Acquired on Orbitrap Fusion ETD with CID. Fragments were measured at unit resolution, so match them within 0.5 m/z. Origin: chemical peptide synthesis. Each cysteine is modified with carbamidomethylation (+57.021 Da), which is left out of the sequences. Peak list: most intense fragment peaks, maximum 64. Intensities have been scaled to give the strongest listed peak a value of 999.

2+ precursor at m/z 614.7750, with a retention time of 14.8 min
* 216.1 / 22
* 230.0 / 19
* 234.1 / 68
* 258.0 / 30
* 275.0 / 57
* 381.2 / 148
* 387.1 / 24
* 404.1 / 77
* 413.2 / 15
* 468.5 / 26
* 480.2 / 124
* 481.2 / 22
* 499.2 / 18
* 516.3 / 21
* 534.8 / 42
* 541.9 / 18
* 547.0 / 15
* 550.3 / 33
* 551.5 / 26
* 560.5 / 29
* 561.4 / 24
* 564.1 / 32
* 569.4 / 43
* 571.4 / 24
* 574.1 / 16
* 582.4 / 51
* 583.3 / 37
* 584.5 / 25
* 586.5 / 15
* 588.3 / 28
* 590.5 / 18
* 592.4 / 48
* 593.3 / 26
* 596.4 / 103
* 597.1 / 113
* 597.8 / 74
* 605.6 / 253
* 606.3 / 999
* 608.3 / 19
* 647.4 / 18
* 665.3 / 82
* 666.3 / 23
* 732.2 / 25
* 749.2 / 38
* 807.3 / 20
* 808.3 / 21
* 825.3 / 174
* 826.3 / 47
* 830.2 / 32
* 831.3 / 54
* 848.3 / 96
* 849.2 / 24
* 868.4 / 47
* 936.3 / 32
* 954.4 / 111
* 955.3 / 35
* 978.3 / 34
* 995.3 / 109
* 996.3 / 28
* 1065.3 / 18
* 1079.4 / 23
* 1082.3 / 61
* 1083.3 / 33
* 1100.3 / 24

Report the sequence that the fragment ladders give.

The precursor's neutral mass is 1227.535 Da, given m/z 614.7750 and charge 2+.

With water plus a proton (19.018) as the starting point, the y ladder from the C-terminus reads:
y2 234.1: +215.1 = a gap consistent with K/Q + S, or N + T
y3 381.2: +147.1 = F
y4 480.2: +99.0 = V
y6 665.3: +185.1 = a gap consistent with A + N, or G + K/Q
y7 825.3: +160.0 = C(+57.02)
y8 954.4: +129.1 = E
Difference between MH+ and the last y ion: 274.1 = a gap consistent with C(+57.02) + N, or H + H

b ladder from the N-terminus, baseline proton = 1.007:
b2 275.0: +274.0 = a gap consistent with C(+57.02) + N, or H + H
b3 404.1: +129.1 = E
b4 564.1: +160.0 = C(+57.02)
b6 749.2: +185.1 = a gap consistent with A + N, or G + K/Q
b7 848.3: +99.1 = V
b8 995.3: +147.0 = F
b9 1082.3: +87.0 = S
How far from the last b ion to MH+ minus water? 128.2 = K/Q

So far the sequence reads <gap 274.0>EC<gap 185.1>VFS(K/Q), with masses in place of the unread parts.

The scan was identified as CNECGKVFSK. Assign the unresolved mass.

- C(cam)N: calculated 274.074, observed 274.0
- GK: calculated 185.116, observed 185.1
Total: 1227.538 Da calculated, 1227.535 Da from the precursor.

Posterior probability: 0.99
Peak annotations:
ion	m/z
y_2-H2O	216.1
y_2	234.1
b_2-NH3	258.0
b_2	275.0
y_3	381.2
b_3-NH3	387.1
b_3	404.1
y_4	480.2
y_4 M+1	481.2
y_9 2+	534.8
b_4-NH3	547.0
b_4	564.1
precursor-H2O 2+	605.6
y_6	665.3
y_6 M+1	666.3
b_6-NH3	732.2
b_6	749.2
y_7-H2O	807.3
y_7-NH3	808.3
y_7	825.3
y_7 M+1	826.3
b_7-H2O	830.2
b_7-NH3	831.3
b_7	848.3
b_7 M+1	849.2
y_8-H2O	936.3
y_8	954.4
y_8 M+1	955.3
b_8-NH3	978.3
b_8	995.3
b_8 M+1	996.3
b_9-NH3	1065.3
b_9	1082.3
b_9 M+1	1083.3